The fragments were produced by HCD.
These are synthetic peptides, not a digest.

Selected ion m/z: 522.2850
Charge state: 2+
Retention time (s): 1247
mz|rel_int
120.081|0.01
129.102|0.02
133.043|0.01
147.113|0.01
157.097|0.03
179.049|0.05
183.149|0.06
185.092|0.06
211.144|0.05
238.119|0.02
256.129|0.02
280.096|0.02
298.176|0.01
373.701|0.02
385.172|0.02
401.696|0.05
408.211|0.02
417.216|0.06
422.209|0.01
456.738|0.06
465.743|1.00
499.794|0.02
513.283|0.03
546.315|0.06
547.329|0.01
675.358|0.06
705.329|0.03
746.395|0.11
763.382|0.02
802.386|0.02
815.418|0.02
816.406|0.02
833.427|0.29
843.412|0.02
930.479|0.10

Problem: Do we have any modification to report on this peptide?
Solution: No.

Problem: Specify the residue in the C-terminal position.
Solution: Lysine [K].

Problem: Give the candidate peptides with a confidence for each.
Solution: IPSAEGRWK
Estimated probability: 99%
Alternative assignments: -

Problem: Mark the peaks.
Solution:
ion	m/z
y1+	147.11
y4+	546.32
y5+	675.36
y6+	746.40
y6++	373.70
y7+	833.43
y7++	417.22
y8+	930.48
y8++	465.74
b2+	211.14
b3+	298.18
y1-H2O+	129.10
y7-H2O+	815.42
y7-NH3+	816.41
y7-H2O++	408.21
y8-H2O++	456.74
a2+	183.15
precursor-H2O++	513.28
int PS-CO	157.10
int PS	185.09
int PSA-H2O	238.12
int PSA	256.13
int PSAE	385.17

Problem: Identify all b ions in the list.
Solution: b2 and b3.

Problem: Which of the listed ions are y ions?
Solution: y1, y4, y5, y6, y7 and y8.